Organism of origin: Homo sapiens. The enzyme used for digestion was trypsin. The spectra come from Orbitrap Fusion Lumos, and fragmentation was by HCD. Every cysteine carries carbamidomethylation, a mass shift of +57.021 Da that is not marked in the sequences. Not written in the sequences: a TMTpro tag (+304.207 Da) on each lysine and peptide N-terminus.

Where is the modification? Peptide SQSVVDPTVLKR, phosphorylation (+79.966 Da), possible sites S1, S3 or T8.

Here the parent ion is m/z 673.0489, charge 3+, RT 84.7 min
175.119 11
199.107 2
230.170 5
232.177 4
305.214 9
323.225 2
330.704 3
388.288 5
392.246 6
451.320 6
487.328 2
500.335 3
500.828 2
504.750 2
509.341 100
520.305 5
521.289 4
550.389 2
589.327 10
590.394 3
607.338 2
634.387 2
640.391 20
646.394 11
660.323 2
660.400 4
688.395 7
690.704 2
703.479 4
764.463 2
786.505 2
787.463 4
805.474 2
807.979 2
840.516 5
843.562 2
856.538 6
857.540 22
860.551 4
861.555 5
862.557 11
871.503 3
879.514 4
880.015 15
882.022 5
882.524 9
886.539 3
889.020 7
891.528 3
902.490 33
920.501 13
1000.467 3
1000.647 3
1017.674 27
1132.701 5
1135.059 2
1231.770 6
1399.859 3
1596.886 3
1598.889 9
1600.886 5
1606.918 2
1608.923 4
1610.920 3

b(1) at 392.246 and b(2) at 520.305 can be matched with the modification on S3, but not with it on S1. Checked against y(6)^2 at 509.341, y(6) at 1017.674 and y(8) at 1231.770: S3 fits, no fit for T8. So it is S3: SQS[Phospho]VVDPTVLKR.

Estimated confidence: 0.99
Marked peaks:
175.119  y(1)
199.107  internal PT
305.214  tag ion
392.246  b(1)
500.335  y(6)-H2O^2
500.828  y(6)-NH3^2
509.341  y(6)^2
520.305  b(2)
589.327  b(3)-H3PO4
590.394  y(2)-NH3
640.391  precursor-H3PO4^3
688.395  b(4)-H3PO4
703.479  y(3)-NH3
764.463  y(11)-H3PO4^2
787.463  b(5)-H3PO4
843.562  internal PTVLK
902.490  b(6)-H3PO4
1000.467  b(6)
1000.647  y(6)-NH3
1017.674  y(6)
1132.701  y(7)
1231.770  y(8)
1399.859  y(10)-H3PO4